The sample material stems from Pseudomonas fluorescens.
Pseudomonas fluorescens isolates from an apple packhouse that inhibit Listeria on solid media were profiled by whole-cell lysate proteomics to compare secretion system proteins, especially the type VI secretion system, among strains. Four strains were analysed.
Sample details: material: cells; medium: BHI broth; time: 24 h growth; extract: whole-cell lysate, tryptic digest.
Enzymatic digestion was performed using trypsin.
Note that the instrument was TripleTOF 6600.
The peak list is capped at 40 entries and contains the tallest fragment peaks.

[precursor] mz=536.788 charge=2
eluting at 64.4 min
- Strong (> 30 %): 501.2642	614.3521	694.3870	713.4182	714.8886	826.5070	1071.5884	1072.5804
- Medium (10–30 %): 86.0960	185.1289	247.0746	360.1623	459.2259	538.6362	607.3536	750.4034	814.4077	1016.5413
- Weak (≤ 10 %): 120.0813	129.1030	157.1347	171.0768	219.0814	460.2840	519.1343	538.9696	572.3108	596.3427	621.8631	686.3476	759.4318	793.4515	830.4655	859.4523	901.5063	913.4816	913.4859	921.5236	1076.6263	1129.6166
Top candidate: DMLVLPQEK (confidence 99%)
Elemental formula: C47H81N11O15S; Calculated monoisotopic mass: 1071.5634 Da
Assigned peaks:
- imm. L/I, 86.0960
- y1-H2O, 129.1030
- a2, 219.0814
- b2, 247.0746
- b3, 360.1623
- b4, 459.2259
- y4, 501.2642
- b5, 572.3108
- y5-H2O, 596.3427
- y5, 614.3521
- y6, 713.4182
- y7, 826.5070